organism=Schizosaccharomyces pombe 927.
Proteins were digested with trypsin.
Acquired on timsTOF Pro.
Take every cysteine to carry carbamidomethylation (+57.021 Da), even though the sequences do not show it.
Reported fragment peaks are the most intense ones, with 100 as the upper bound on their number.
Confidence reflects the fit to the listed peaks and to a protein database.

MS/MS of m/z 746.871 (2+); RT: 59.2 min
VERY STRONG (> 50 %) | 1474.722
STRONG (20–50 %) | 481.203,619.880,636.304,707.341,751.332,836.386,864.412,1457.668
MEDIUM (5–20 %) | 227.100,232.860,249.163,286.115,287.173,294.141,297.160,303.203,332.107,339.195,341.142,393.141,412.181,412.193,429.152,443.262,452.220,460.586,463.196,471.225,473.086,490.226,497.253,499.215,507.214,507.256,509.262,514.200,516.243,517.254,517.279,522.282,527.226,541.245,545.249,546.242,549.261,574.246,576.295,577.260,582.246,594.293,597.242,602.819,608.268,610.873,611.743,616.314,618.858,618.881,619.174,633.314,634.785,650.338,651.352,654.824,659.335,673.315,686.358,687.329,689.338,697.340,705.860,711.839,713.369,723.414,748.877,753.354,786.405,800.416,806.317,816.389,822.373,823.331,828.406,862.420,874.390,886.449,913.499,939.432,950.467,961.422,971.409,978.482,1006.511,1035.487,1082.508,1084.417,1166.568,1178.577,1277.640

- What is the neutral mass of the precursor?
  Subtract 1.00728 from the m/z and multiply the result by 2: 1491.727 Da.

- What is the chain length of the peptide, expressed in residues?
  13 residues.

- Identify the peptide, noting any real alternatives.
  * QSVNSLLDENVM(ox)K	0.99

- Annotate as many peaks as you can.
  864.41,y7
751.33,y6
636.30,y5
499.22,b5-NH3
800.42,y7-CH4SO
412.18,b4-NH3
507.26,y4
1277.64,y11
913.50,y8-CH4SO
287.17,a3
687.33,y6-CH4SO
1178.58,y10
443.26,y4-CH4SO
297.16,b3-H2O
1082.51,b10-H2O
516.24,b5

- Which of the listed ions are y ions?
  y4, y5, y6, y7, y10 and y11.

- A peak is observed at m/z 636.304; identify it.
  That's y5 at m/z 636.304, in other words the last 5 residues (ENVMK), charge 1+.

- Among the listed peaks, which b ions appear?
  b5.

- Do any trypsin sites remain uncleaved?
  No.